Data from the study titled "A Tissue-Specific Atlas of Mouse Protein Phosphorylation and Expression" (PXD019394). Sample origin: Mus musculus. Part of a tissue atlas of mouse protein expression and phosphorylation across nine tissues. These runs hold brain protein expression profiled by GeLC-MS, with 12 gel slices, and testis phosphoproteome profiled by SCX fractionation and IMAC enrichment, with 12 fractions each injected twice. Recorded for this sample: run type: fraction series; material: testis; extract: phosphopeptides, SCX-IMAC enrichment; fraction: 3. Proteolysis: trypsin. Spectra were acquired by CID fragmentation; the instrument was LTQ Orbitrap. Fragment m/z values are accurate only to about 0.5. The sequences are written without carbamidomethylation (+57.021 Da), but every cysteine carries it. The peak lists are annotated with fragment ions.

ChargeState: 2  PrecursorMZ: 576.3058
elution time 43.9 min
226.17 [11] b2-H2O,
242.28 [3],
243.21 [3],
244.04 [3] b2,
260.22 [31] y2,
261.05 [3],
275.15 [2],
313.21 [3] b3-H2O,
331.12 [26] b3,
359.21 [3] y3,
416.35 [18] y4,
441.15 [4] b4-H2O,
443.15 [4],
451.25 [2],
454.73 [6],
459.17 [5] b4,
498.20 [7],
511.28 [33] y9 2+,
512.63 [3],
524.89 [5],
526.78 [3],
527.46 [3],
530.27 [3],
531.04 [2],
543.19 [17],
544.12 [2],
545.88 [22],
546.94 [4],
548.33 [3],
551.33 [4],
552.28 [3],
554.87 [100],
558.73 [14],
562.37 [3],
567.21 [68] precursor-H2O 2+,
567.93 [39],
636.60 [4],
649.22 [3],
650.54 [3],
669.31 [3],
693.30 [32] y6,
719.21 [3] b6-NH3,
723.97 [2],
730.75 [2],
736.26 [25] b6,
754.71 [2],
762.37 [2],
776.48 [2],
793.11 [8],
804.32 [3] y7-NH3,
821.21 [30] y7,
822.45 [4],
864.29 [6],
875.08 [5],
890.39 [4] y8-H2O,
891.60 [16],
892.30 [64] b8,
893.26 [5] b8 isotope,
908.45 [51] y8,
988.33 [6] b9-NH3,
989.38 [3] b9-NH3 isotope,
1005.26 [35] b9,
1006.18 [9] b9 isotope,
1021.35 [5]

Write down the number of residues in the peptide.
Its length is 10 residues.

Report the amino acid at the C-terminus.
K, lysine.

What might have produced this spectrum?
[Carbamyl]-SLSQNYGVLK
Estimated confidence: 0.90

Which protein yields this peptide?
Peroxiredoxin-2 (Prdx2, Q61171), residues 110 to 119.

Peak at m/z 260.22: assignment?
At m/z 260.22: y2, corresponding to the last 2 residues (LK), charge 1+.

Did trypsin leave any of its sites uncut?
None.

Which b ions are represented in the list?
b2, b3, b4, b6, b8 and b9.